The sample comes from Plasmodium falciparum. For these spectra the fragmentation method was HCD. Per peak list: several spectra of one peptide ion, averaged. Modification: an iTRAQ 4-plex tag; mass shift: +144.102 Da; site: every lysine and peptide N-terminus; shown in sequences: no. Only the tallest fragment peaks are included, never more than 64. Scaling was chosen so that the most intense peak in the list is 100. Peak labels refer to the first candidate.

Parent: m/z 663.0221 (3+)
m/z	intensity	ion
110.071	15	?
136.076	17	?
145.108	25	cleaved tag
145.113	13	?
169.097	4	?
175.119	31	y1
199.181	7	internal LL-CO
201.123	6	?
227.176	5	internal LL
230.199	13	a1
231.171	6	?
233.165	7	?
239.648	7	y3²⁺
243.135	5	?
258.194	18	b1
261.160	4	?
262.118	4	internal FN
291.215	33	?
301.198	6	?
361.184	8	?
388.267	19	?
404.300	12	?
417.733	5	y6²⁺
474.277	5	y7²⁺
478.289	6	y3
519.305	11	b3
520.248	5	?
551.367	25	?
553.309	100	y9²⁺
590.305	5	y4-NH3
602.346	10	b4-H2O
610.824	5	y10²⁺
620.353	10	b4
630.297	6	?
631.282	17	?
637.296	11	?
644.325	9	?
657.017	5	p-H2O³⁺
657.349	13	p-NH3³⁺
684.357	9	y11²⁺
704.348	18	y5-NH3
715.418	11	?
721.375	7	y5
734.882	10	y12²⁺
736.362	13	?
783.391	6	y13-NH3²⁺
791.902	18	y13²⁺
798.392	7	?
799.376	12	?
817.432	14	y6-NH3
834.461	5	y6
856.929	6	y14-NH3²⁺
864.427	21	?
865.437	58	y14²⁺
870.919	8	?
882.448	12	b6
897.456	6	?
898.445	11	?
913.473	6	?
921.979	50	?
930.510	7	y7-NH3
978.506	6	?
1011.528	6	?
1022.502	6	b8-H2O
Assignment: LFNTFDGTLLNEFRR
Confidence: confident, 99%
Mods: only the fixed ones | Chemical formula: C88[13C]3H139N24[15N]O25 | Calculated monoisotopic mass: 1986.0445 Da | Matched intensity: 54% | Residues the ladder does not order: G7-T8, N11-E12, F13-R14